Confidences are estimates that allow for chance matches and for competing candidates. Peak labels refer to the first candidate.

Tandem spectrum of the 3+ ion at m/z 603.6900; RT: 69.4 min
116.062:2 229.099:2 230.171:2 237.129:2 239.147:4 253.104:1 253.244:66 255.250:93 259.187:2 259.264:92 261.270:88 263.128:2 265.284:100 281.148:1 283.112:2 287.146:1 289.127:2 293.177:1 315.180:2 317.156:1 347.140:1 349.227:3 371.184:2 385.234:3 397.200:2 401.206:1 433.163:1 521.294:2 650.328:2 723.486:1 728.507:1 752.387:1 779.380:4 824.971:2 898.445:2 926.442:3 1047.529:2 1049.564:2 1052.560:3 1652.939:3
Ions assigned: 521.294 = b(2), 650.328 = b(3), 779.380 = b(4), 926.442 = b(5), 898.445 = a(5)
Match: [TMTpro]-SEEEFK[TMTpro]K[TMTpro]
Confidence in the match: strong
Runners-up: none found
Explained intensity: 2%; Cleavages seen: 4 of 6

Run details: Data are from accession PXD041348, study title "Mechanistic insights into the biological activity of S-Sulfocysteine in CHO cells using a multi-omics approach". The sample was prepared from Cricetulus griseus. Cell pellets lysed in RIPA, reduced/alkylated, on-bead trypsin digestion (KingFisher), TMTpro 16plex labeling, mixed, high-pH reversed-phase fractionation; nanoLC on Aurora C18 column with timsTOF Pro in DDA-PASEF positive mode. Sample details: run type: fraction series; strain: CHO-K1 GS; material: cells; extract: tryptic peptides, high pH reversed-phase fraction; fraction: fraction 2. Proteins were digested with trypsin. The peptides were measured on timsTOF Pro.